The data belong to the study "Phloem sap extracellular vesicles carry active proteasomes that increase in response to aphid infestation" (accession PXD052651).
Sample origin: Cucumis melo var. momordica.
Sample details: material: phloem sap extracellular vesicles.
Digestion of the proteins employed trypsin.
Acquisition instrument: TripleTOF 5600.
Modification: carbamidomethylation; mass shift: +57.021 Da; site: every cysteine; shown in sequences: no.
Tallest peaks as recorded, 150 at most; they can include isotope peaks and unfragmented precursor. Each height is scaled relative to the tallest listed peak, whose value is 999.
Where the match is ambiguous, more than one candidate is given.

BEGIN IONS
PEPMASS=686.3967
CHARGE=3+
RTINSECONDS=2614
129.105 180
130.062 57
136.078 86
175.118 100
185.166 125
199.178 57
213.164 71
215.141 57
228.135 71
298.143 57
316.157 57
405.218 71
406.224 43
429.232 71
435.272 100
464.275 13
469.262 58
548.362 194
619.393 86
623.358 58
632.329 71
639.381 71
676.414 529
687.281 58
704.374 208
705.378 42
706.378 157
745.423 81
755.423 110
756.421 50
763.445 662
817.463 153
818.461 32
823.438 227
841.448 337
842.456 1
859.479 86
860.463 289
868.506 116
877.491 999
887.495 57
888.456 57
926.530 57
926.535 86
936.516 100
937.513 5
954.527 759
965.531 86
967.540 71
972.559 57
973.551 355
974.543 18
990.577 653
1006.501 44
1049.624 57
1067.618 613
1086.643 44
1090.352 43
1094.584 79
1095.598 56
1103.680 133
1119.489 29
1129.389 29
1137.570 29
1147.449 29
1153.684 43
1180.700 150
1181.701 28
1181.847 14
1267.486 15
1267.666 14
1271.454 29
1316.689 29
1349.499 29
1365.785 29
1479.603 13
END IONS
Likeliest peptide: AQKPTIDSLILNSGAILFR - near certain, 99%
PTMs: none
Elemental formula: C93H157N25O27
Theoretical neutral mass: 2056.1681 Da
Precursor mass error: +0.1 ppm
Intensity explained: 74%
Bonds covered: 12 of 18
Taxon: Cucumis melo
Measured neutral mass: 2056.168 Da
Labelled peaks: y1 (175.118) | y3 (435.272) | y4 (548.362) | y5 (619.393) | y6 (676.414) | y7 (763.445) | y8 (877.491) | y9 (990.577) | y10 (1103.680) | b6 (639.381) | b8 (841.448) | b9 (954.527) | b10 (1067.618) | b11 (1180.700) | b15²⁺ (755.423) | b17²⁺ (868.506) | y7-H2O (745.423) | y8-H2O (859.479) | y8-NH3 (860.463) | y9-H2O (972.559) | y9-NH3 (973.551) | y10-NH3 (1086.643) | b8-H2O (823.438) | b9-H2O (936.516) | b9-NH3²⁺ (469.262) | a9 (926.535) | internal TI (215.141) | internal LN (228.135) | internal IDSL (429.232) | b8 iso1 (842.456) | b9-H2O iso1 (937.513) | b11 iso1 (1181.701)